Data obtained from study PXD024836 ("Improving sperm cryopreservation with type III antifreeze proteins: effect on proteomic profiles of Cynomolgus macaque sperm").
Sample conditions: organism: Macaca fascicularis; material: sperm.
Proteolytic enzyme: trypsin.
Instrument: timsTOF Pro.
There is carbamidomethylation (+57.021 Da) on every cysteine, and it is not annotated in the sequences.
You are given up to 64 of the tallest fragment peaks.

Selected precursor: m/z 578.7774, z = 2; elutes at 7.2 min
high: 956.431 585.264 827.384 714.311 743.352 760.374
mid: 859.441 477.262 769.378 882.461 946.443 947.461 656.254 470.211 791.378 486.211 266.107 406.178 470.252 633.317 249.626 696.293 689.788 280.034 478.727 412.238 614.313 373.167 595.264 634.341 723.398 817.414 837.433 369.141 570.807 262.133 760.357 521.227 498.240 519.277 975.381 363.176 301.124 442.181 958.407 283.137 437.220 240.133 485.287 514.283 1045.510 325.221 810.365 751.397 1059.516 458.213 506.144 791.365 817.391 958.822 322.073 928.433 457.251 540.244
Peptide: SLELESHADR (0.99)
PTMs: none | Precursor error: -10.2 ppm | Share of listed intensity explained: 33% | Bonds covered: 5 of 9 | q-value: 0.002 | Neutral mass: 1155.540 Da | Residues whose order the peaks leave open: S1-L2, H7-R10
Assigned peaks: y8-NH3 2+ 470.21 | y8 2+ 478.73 | y4 498.24 | y5 585.26 | y6-H2O 696.29 | y6 714.31 | y7-NH3 810.37 | y7 827.38 | y8 956.43